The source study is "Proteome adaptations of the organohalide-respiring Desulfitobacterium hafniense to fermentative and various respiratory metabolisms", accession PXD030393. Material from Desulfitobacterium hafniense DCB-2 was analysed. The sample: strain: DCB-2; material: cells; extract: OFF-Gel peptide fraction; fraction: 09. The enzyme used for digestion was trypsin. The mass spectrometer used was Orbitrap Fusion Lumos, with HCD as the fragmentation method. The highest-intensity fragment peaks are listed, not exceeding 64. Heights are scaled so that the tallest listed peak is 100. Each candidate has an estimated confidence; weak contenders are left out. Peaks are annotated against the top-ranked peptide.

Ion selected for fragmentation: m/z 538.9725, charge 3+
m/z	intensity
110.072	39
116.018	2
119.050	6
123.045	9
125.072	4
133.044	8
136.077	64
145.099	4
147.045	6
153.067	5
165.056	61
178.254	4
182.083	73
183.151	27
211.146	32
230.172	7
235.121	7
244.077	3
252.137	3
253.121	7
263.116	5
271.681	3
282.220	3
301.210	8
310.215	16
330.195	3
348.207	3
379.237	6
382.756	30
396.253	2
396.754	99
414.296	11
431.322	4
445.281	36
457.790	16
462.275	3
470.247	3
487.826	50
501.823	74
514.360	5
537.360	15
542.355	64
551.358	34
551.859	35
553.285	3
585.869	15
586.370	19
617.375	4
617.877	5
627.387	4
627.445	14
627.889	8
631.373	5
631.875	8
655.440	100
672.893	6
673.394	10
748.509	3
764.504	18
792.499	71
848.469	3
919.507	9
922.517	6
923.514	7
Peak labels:
m/z 182.083: y1+ +Y
m/z 253.121: y2+ +A
m/z 301.210: b1+ +(tmt)-A
m/z 414.296: b2+ +L
m/z 542.355: b3+ +Q
m/z 655.440: b4+ +I
m/z 792.499: b5+ +H
m/z 396.754: b5++
m/z 445.281: b6++ +P
m/z 501.823: b7++ +L
m/z 551.358: b8++ +V
m/z 631.373: b9++ +C(cam)
m/z 672.893: b10-H2O++
m/z 514.360: a3+
m/z 627.445: a4+
m/z 764.504: a5+
m/z 183.151: PL-CO internal
m/z 211.146: PL internal
m/z 235.121: HP internal
m/z 310.215: PLV internal
m/z 348.207: IHP internal
m/z 470.247: PLVC(cam) internal
m/z 110.072: immonium H
m/z 133.044: immonium C(cam)
m/z 136.077: immonium Y
m/z 230.172: whole tag
m/z 551.859: b8++ isotope
m/z 631.875: b9++ isotope
Likeliest peptide: (tmt)-ALQIHPLVC(cam)TAY
Match probability: 99%
Modifications: a TMT 6/10/11-plex tag on the N-terminus and carbamidomethylation on C9
Organism: Desulfitobacterium hafniense
Cleavage: one end was not made by the enzyme